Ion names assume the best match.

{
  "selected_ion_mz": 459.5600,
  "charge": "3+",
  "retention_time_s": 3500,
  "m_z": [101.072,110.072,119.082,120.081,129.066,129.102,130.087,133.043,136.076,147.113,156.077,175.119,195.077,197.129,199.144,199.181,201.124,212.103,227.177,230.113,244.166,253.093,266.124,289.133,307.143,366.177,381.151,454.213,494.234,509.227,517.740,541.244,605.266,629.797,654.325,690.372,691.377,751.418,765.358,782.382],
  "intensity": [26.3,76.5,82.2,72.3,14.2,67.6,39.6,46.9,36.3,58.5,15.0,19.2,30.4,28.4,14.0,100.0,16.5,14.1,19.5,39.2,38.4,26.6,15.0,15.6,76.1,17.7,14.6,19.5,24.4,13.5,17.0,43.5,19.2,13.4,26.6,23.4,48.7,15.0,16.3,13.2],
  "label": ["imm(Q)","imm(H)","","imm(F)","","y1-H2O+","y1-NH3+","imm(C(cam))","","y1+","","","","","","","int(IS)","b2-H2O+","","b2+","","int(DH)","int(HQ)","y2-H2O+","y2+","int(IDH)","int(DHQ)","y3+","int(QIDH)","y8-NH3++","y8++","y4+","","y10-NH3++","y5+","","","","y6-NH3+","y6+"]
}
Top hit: TQIDHQISFC(cam)K (0.99)
PTMs: carbamidomethylation on C10
Formula: C59H93N17O19S
Calculated mass: 1375.6554 Da
Bond coverage: 8 of 10
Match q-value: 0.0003
From protein: Nematode cuticle collagen N-terminal domain-containing protein (col-95, Q86MP1)
Residues: 44-54
Species: Caenorhabditis elegans
Observed mass: 1375.658 Da
Order not fixed by the main ion series: T1-Q2, D4-H5

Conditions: The study's record names Caenorhabditis elegans and Homo sapiens. Digest: trypsin. These are HCD spectra acquired on Q Exactive HF.